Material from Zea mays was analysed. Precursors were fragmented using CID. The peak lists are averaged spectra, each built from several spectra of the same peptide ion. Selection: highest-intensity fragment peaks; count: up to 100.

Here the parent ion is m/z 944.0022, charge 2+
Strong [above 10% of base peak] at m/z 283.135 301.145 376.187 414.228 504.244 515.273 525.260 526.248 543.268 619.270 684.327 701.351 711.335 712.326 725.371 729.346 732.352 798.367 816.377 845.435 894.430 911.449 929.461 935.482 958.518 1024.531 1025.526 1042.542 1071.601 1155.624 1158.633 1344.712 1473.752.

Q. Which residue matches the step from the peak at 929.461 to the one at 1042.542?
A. The gap amounts to 113.081; the matching residue is leucine or isoleucine (L/I) at residue mass 113.084.

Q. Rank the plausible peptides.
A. NSVLEWSILLIDQSNR (prob. 0.99)

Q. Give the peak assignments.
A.
283.14,b3-H2O
301.15,b3
376.19,y3
414.23,b4
504.24,y4
515.27,a5
525.26,b5-H2O
526.25,b5-NH3
543.27,b5
619.27,y5
701.35,a6
711.34,b6-H2O
712.33,b6-NH3
729.35,b6
732.35,y6
798.37,b7-H2O
816.38,b7
845.44,y7
911.45,b8-H2O
929.46,b8
935.48,prec-NH3²⁺
958.52,y8
1024.53,b9-H2O
1025.53,b9-H2O iso1
1042.54,b9
1071.60,y9
1155.62,b10
1158.63,y10
1344.71,y11
1473.75,y12

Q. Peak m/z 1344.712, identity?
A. For m/z 1344.712, the assignment is y11: the last 11 residues (WSILLIDQSNR), charge 1+.